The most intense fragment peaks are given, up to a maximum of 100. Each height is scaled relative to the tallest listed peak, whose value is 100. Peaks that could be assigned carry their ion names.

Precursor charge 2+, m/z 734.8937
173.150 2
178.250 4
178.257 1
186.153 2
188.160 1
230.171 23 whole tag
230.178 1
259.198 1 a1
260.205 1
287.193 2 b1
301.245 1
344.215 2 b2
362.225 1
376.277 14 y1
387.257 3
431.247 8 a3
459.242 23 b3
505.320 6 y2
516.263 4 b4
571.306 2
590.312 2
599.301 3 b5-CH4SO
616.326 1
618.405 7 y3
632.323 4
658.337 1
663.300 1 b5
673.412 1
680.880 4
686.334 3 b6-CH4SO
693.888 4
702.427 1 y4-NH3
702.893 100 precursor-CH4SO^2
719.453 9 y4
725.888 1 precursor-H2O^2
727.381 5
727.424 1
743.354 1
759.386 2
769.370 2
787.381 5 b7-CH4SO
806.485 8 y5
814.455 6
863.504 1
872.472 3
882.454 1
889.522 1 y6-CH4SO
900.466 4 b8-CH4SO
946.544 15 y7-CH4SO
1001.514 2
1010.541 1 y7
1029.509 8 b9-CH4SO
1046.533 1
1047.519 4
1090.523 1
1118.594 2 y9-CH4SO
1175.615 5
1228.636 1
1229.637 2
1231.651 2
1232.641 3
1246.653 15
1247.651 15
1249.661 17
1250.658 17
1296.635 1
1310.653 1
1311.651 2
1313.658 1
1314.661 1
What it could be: {"[+229.1629]-GGDGM[+15.9949]STLEK[+229.1629]": "99%"}
Formula: C55[13C]8H107N13[15N]2O22S
Theoretical neutral mass: 1467.7645 Da
Explained intensity: 63%
Backbone bonds with an ion: 9 of 9
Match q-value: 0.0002
Species: Desulfitobacterium hafniense
Order not shown by the fragments: none

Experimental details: The sample material stems from Desulfitobacterium hafniense DCB-2. Sample details: strain: DCB-2; material: cells; extract: OFF-Gel peptide fraction; fraction: 02. Proteins were proteolysed with trypsin. These are HCD spectra acquired on Orbitrap Fusion Lumos.